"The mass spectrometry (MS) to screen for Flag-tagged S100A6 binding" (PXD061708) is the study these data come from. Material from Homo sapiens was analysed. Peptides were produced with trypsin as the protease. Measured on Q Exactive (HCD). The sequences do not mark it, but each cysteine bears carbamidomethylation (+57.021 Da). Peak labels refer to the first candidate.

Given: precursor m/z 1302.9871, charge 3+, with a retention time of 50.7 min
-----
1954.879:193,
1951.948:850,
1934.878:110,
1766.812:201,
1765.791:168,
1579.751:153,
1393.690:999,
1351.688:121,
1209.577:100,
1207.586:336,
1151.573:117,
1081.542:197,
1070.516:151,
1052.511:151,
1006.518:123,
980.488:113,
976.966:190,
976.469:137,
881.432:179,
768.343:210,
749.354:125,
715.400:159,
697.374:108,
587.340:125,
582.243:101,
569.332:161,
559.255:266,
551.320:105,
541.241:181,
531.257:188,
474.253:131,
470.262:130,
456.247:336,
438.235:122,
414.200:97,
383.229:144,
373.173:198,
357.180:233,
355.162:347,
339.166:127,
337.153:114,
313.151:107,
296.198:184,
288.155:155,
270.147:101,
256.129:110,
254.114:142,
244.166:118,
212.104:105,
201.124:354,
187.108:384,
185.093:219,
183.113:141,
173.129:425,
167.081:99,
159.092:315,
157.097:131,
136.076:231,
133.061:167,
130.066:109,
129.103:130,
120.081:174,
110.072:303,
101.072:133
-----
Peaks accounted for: 187.108: y2 | 768.343: y7 | 881.432: y8 | 980.488: y9 | 1081.542: y10 | 1393.690: y13 | 1579.751: y14 | 1951.948: y18 | 976.469: y18++ | 201.124: b2 | 288.155: b3 | 474.253: b5 | 587.340: b6 | 715.400: b7 | 1006.518: b10 | 1934.878: y18-NH3 | 183.113: b2-H2O | 270.147: b3-H2O | 357.180: b4-H2O | 456.247: b5-H2O | 569.332: b6-H2O | 697.374: b7-H2O | 1151.573: b11-H2O | 1351.688: b13-H2O | 173.129: a2 | 157.097: int(PS-CO) | 167.081: int(PS-H2O) | 185.093: int(PS) | 313.151: int(PSQ) | 373.173: int(PSST) | 414.200: int(PSQT) | 559.255: int(PSSTW) | 101.072: imm. Q | 110.072: imm. H | 120.081: imm. F | 136.076: imm. Y | 159.092: imm. W | 976.966: y18++ M+1
Likeliest peptide: TVSSVLQSGFYSLSSLVTVPSSTWPSQTVICNVAHPA - probable, 90%
Modifications: only the fixed ones | Precursor mass error: -2.9 ppm | Intensity explained: 68% | Bond coverage: 14 of 36 | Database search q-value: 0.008 | Observed mass: 3905.939 Da | Order taken from the database: T1-V2, S4-V5, S8-F10, Y11-V19, P20-T23, P25-Q27, C31-H35, P36-A37